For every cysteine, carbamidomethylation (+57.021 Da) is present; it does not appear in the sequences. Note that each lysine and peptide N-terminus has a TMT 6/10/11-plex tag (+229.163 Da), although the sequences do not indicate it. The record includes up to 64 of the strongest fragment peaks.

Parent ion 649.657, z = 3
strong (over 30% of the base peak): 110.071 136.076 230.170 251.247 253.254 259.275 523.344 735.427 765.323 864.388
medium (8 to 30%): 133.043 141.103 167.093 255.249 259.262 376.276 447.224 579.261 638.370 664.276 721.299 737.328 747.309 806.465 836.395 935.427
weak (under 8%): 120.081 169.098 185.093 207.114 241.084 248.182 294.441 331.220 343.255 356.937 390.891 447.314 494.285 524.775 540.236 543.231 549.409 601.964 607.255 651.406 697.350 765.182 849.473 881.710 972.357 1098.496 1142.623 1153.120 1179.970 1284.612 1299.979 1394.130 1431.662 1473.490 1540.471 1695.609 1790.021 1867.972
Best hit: GCCGTVAYNPDFK, probability 0.99
Mods: only the fixed ones; Theoretical neutral mass: 1945.9432 Da; Bond coverage: 11 of 12; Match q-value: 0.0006; Protein match: Galaxin-like repeats domain-containing protein (MGAL_10B040752, A0A8B6CVX7); Protein's organism: Mytilus galloprovincialis; Neutral mass: 1945.949 Da
Fragment ions: b5 at 765.323, whole tag at 230.170, imm. Y at 136.076, y2 at 523.344, y4 at 735.427, b6 at 864.388, b5-18 at 747.309, y1 at 376.276, a5 at 737.328, y3 at 638.370, b7 at 935.427, a6 at 836.395, b4 at 664.276, imm. C(cam) at 133.043, b2 at 447.224, a3 at 579.261, imm. F at 120.081, b8 at 1098.496, y5 at 849.473, b3 at 607.255

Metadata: Species of origin: Mytilus galloprovincialis. Hemolymph pools centrifuged into hemocytes and serum; urea/thiourea/CHAPS lysis, acetone precipitation, TCEP/IAA, trypsin digestion; TMT-10plex labelling (5 control, 5 infected), high-pH reversed-phase fractionation into 8 fractions; nanoLC-MS/MS on LTQ-Orbitrap Elite. Sample details: run type: fraction series; material: hemocytes; tmt mix: 5 control and 5 Vibrio splendidus infected pools; fraction: high pH fraction 5. The peptides come from proteins digested with trypsin. Run on LTQ Orbitrap Elite.